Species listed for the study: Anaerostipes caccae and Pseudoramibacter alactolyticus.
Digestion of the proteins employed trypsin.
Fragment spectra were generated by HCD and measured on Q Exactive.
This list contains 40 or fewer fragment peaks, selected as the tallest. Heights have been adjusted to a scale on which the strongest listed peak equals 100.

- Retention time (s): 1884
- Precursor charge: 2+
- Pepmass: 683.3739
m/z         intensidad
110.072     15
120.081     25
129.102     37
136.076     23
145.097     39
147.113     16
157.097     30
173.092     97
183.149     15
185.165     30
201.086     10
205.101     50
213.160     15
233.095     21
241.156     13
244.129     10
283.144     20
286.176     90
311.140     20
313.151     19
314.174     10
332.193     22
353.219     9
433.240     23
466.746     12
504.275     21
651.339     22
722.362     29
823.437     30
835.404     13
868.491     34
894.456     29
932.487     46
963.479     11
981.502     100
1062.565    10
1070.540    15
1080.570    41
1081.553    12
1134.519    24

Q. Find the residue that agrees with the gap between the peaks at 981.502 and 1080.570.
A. The observed gap, 99.068, agrees with the residue mass of valine (V), 99.068.

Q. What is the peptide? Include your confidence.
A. TALVSATAFATNAK (99%)

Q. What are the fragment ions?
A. 147.113: y1, 332.193: y3, 433.240: y4, 504.275: y5, 651.339: y6, 823.437: y8, 981.502: y10, 1080.570: y11, 173.092: b2, 286.176: b3, 129.102: y1-H2O, 963.479: y10-H2O, 1062.565: y11-H2O, 145.097: a2, 185.165: int(LV-CO), 213.160: int(LV), 244.129: int(ATA), 120.081: imm(F)